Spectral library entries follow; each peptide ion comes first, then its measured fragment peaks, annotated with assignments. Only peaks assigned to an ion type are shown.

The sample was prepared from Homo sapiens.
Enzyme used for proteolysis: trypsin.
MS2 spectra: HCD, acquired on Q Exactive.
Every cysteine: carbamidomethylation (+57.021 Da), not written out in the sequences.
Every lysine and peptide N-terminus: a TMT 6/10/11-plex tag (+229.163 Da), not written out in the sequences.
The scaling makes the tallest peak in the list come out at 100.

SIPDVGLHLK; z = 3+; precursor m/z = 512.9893
m/z:211.14 int:3 ion:int IP
m/z:213.09 int:3 ion:int PD
m/z:223.16 int:12 ion:int LH-CO
m/z:230.17 int:59 ion:intact tag
m/z:251.15 int:16 ion:int LH
m/z:289.21 int:6 ion:a1
m/z:308.17 int:3 ion:int GLH
m/z:313.71 int:38 ion:y3++
m/z:317.20 int:30 ion:b1
m/z:376.28 int:91 ion:y1
m/z:402.29 int:17 ion:a2
m/z:412.27 int:2 ion:b2-H2O
m/z:430.29 int:50 ion:b2
m/z:448.30 int:4 ion:y6++
m/z:489.36 int:100 ion:y2
m/z:524.80 int:3 ion:b8++
m/z:626.42 int:23 ion:y3
m/z:642.37 int:69 ion:b4
m/z:741.44 int:8 ion:b5
m/z:796.53 int:7 ion:y5
m/z:798.46 int:44 ion:b6
m/z:883.54 int:12 ion:a7
m/z:911.54 int:13 ion:b7
Assignment confidence: confident